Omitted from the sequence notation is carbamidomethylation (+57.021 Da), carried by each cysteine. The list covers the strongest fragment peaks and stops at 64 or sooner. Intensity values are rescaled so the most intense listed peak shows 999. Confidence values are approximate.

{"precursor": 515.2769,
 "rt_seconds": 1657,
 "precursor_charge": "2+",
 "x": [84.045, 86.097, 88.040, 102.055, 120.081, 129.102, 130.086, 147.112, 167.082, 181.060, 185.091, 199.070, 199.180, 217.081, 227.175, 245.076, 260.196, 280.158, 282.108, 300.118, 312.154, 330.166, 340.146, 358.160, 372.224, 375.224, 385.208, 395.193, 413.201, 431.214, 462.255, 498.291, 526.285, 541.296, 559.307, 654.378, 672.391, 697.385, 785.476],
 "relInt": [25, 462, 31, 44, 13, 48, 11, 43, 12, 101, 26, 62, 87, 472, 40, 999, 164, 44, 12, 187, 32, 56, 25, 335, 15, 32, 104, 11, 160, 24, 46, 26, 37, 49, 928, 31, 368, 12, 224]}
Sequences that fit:
#1 DEIIPSDIK [99%]
Modified residues: none; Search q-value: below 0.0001; Neutral mass: 1028.539 Da
Peak identities:
| m/z | ion |
|---|---|
| 84.045 | E-H2O immonium |
| 86.097 | L/I immonium |
| 88.040 | a1 |
| 102.055 | E immonium |
| 129.102 | y1-H2O |
| 130.086 | y1-NH3 |
| 147.112 | y1 |
| 167.082 | int. PS-H2O |
| 185.091 | int. PS |
| 199.180 | int. II-CO |
| 217.081 | a2 |
| 227.175 | int. II |
| 245.076 | b2 |
| 260.196 | y2 |
| 280.158 | y5^2 |
| 282.108 | int. PSD-H2O |
| 300.118 | int. PSD |
| 330.166 | a3 |
| 340.146 | b3-H2O |
| 358.160 | b3 |
| 375.224 | y3 |
| 413.201 | int. IPSD |
| 462.255 | y4 |
| 541.296 | y5-H2O |
| 559.307 | y5 |
| 654.378 | y6-H2O |
| 672.391 | y6 |
| 785.476 | y7 |

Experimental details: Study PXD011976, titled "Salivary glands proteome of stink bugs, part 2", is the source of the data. In terms of species, the sample is from Nezara viridula. The sample: material: salivary glands; sex and stage: mature female; extract: soluble protein extract, trypsin digest. Proteins were proteolysed with trypsin. The peptides were measured on Q Exactive Plus.